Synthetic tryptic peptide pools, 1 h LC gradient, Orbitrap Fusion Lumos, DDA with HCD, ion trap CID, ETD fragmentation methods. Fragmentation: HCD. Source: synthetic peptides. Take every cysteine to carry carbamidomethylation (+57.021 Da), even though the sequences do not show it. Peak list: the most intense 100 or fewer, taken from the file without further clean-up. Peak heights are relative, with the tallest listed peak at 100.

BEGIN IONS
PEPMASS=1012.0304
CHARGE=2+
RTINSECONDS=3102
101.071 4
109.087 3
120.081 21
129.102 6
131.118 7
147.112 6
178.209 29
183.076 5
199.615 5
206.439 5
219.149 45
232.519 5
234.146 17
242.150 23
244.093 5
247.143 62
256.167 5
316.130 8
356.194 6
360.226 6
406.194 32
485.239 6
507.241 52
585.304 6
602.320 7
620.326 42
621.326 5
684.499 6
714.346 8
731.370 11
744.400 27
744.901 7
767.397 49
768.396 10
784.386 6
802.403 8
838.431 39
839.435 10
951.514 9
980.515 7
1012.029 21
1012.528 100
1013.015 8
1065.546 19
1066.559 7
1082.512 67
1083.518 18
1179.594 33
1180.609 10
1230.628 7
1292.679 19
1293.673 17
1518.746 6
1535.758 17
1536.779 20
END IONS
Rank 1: FVIQNEINNLAFLTGDSK
Confidence: 99%
PTMs: none | Calculated monoisotopic mass: 2022.0422 Da | Precursor mass error: +2.0 ppm | Intensity explained: 66% | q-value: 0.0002 | Termini: one end was not made by the enzyme | Residues the ladder does not order: F1-V2, G15-D16
Peak identities: 101.071 (imm Q), 120.081 (imm F), 129.102 (y(1)-H2O), 147.112 (y(1)), 219.149 (a(2)), 234.146 (y(2)), 242.150 (IQ internal), 244.093 (NE internal), 247.143 (b(2)), 356.194 (IQN internal), 360.226 (b(3)), 406.194 (y(4)), 485.239 (IQNE internal), 507.241 (y(5)), 585.304 (b(5)-NH3), 602.320 (b(5)), 620.326 (y(6)), 621.326 (y(6) iso1), 714.346 (b(6)-NH3), 731.370 (b(6)), 767.397 (y(7)), 768.396 (y(7) iso1), 838.431 (y(8)), 839.435 (y(8) iso1), 951.514 (y(9)), 1012.029 (parent(2+)), 1065.546 (y(10)), 1066.559 (y(10) iso1), 1179.594 (y(11)), 1180.609 (y(11) iso1), 1292.679 (y(12)), 1293.673 (y(12) iso1), 1518.746 (y(14)-NH3), 1535.758 (y(14)), 1536.779 (y(14) iso1)